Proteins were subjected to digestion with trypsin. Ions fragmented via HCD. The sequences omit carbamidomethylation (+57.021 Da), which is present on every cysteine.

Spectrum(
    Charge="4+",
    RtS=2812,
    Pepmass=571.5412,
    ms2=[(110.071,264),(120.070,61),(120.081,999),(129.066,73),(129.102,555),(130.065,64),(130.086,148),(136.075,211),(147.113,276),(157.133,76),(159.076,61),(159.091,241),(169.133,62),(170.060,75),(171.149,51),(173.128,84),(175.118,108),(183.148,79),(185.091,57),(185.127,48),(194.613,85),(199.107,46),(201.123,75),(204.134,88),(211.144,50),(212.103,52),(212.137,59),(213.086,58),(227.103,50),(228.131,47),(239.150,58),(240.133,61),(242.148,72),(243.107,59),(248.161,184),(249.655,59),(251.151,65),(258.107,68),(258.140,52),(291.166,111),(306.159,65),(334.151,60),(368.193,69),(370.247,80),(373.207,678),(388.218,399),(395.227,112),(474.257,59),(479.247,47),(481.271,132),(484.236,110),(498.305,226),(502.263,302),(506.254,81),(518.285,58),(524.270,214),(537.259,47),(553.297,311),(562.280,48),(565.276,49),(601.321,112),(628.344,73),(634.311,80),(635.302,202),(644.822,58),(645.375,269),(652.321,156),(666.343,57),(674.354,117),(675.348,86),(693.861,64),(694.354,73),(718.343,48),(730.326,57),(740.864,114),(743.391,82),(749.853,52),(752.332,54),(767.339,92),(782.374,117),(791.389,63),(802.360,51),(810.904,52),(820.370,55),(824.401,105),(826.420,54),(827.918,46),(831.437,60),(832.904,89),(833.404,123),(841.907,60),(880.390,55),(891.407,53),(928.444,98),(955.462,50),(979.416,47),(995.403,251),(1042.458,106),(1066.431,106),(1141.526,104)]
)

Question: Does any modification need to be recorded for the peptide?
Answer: Nope.

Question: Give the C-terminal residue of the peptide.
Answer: That is lysine (K).

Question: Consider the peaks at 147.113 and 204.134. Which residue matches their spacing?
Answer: With a residue mass of 57.021, glycine (G) matches the gap of 57.021.

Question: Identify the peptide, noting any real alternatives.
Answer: WFKDGQELHPLETTVNPSGK (prob. 99%)

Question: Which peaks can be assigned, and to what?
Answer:
110.071	immonium H
120.081	immonium F
129.102	y1-H2O+
130.086	y1-NH3+
147.113	y1+
159.091	immonium W
194.613	y4++
204.134	y2+
291.166	y3+
306.159	a2+
334.151	b2+
388.218	y4+
502.263	y5+
601.321	y6+
740.864	b12++
782.374	b13-H2O++
791.389	b13++
832.904	b14-H2O++
833.404	b14-NH3++
841.907	b14++
891.407	b7+
1141.526	b9+

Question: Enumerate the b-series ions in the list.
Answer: b2, b7, b9, b12, b13 and b14.

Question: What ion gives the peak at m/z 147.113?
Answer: m/z 147.113 corresponds to y1+, i.e. the last residue (K), charge 1+.

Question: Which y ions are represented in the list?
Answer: y1, y2, y3, y4, y5 and y6.